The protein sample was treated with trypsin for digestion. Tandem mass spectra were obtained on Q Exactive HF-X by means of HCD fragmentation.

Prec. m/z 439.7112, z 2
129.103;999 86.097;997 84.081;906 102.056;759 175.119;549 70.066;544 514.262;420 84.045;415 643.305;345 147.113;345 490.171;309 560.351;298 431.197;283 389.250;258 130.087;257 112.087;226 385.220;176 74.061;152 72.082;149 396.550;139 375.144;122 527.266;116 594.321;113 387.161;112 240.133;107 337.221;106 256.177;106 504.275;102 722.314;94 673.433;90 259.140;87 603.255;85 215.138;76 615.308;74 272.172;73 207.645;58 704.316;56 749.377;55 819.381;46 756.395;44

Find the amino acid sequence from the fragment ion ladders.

The precursor sits at m/z 439.7112 with charge 2+, so the neutral mass is 877.408 Da.

From the C-terminus, the y series, with water plus one proton (19.018) as its origin:
y1 175.119: +156.101 = R
y3 389.250: +214.131 = tentatively L/I + T, order unknown
y4 504.275: +115.025 = D
y6 722.314: +218.039 = tentatively C + D, order unknown
Remaining mass between the last y ion and MH+: 156.10 = R

We read the b series from the N-terminus, starting from a proton (1.007):
b(n) 375.144: +374.137 = an unassigned stretch
b(n) 490.171: +115.027 = D
b(n) 603.255: +113.084 = L/I
Remainder from the last b ion to MH+ minus water: 257.15 = tentatively E + K, or R + T, order unknown

Joining the ladders at b 603.255 and y 175.119: 101.05 = T

From these steps alone: R[218.039]DLTR. L stands for leucine or isoleucine, which have the same mass.

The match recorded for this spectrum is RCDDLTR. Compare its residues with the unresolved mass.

CD accounts for the 218.039 gap (calc. 218.036).
The peptide's calculated mass is 877.408 Da.

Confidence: 99%
Fragment matches: Imm-L/I (86.097); y1 (175.119); b4 (490.171); precursor-NH3(2+) (431.197); y3 (389.250); Imm-R-NH3 (112.087); Imm-T (74.061); b3 (375.144); y4 (504.275); y6 (722.314); y2-NH3 (259.140); b5 (603.255)